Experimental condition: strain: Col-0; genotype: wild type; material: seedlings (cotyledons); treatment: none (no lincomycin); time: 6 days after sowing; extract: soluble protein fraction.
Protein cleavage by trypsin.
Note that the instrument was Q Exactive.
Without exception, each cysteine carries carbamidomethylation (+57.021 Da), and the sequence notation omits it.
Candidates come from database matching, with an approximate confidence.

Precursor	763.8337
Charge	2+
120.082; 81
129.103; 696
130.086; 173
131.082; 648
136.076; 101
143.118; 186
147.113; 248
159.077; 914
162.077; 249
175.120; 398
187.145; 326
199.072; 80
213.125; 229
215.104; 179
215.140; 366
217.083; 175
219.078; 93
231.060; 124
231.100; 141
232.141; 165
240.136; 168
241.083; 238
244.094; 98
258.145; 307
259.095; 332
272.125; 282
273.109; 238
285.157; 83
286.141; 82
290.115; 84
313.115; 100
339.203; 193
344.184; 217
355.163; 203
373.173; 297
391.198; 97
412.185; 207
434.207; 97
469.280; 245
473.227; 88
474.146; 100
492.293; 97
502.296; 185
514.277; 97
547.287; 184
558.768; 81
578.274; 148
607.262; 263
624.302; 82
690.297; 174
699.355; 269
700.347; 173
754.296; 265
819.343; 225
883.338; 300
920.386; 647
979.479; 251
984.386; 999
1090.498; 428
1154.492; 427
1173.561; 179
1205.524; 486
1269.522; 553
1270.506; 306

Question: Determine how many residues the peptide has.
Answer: It has 14 residues.

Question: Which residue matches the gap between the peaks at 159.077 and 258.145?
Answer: Measured gap 99.068 versus residue mass 99.068: a match to valine (V).

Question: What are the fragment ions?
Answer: 147.113 (y1+ +K) | 607.262 (y5+) | 754.296 (y6+ +M[+15.9949]) | 883.338 (y7+ +E) | 984.386 (y8+ +T) | 1154.492 (y10+ +GL) | 1269.522 (y11+ +D) | 159.077 (b2+ +SA) | 258.145 (b3+ +V) | 373.173 (b4+ +D) | 129.103 (y1-H2O+) | 130.086 (y1-NH3+) | 690.297 (y6-CH4SO+) | 819.343 (y7-CH4SO+) | 920.386 (y8-CH4SO+) | 1090.498 (y10-CH4SO+) | 1205.524 (y11-CH4SO+) | 240.136 (b3-H2O+) | 355.163 (b4-H2O+) | 412.185 (b5-H2O+) | 131.082 (a2+) | 187.145 (int. LT-CO) | 199.072 (int. SE-H2O) | 215.104 (int. VD) | 215.140 (int. LT) | 217.083 (int. SE) | 231.100 (int. TE) | 272.125 (int. VDG) | 286.141 (int. AVD) | 344.184 (int. LTE)

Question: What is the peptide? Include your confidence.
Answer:
- SAVDGLTEM[+15.9949]SEN[+0.9840]EK	0.85
- another sequence or form	0.15

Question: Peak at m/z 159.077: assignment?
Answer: The signal at m/z 159.077 corresponds to b2+, namely the first 2 residues (SA), charge 1+.

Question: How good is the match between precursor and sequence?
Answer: The calculated m/z is 763.8300, so the error is +4.9 ppm.

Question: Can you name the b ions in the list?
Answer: b2, b3 and b4.

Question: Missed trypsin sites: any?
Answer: No missed cleavages.